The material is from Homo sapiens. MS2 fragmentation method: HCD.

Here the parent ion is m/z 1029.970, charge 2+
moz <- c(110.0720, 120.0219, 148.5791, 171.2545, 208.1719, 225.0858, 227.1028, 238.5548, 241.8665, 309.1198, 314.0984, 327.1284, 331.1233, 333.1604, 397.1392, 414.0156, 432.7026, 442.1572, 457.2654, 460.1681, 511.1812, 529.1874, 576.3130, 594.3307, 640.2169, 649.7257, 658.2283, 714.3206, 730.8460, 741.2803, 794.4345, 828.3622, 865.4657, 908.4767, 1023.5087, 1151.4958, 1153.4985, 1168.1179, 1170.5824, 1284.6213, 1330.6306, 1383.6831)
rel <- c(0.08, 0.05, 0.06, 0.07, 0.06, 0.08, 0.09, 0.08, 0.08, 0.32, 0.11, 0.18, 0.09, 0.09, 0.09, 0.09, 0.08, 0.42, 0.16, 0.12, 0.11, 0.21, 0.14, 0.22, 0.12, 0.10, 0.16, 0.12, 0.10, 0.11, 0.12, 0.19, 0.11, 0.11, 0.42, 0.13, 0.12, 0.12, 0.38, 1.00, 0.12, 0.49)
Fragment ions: y4+ 457.2654, y5+ 594.3307, y7+ 794.4345, y8+ 908.4767, y9+ 1023.5087, y10+ 1170.5824, y11+ 1284.6213, y12+ 1383.6831, b4+ 460.1681, y5-H2O+ 576.3130, b3-H2O+ 327.1284, b4-H2O+ 442.1572, b5-H2O+ 529.1874, b6-H2O+ 658.2283, internal PE 227.1028, internal SQD 331.1233, H immonium 110.0720
Proposed sequence: ESQDSEVNFDNSIHPEVL
Confidence: very high, 99%
PTMs: none | Elemental formula: C87H131N23O35 | Explained intensity: 61% | Backbone bonds with an ion: 9 of 17 | Organism: Homo sapiens | Precursor neutral mass: 2057.925 Da | Residues the ladder does not order: E1-D4, S5-E6, S12-I13, P15-L18